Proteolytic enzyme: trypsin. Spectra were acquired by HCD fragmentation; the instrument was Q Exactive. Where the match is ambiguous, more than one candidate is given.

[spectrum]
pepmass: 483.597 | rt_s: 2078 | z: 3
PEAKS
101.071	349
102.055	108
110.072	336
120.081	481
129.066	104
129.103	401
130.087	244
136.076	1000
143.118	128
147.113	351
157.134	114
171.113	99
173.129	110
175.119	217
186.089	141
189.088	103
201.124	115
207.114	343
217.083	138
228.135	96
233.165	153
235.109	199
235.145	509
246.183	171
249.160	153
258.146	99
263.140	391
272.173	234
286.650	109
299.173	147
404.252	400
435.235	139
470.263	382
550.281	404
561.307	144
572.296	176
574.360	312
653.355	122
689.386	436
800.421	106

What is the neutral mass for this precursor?
It comes to 1447.769 Da, via (m/z − 1.00728) × 3.

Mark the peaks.
147.113: y1 +K, 246.183: y2 +V, 404.252: y4 +SA, 574.360: y6 +GI, 689.386: y7 +D, 263.140: b2 +VY, 561.307: b5 +IGQ, 129.103: y1-18, 130.087: y1-17, 800.421: y8-17, 235.145: a2, 143.118: int IG-28, 171.113: int IG, 173.129: int IS-28, 186.089: int GQ, 201.124: int IS, 258.146: int GIS, 299.173: int IGQ, 101.071: imm Q, 136.076: imm Y

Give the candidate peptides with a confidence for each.
VYIGQAQDGISAVK (prob. 99%)

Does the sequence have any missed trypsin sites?
No missed sites.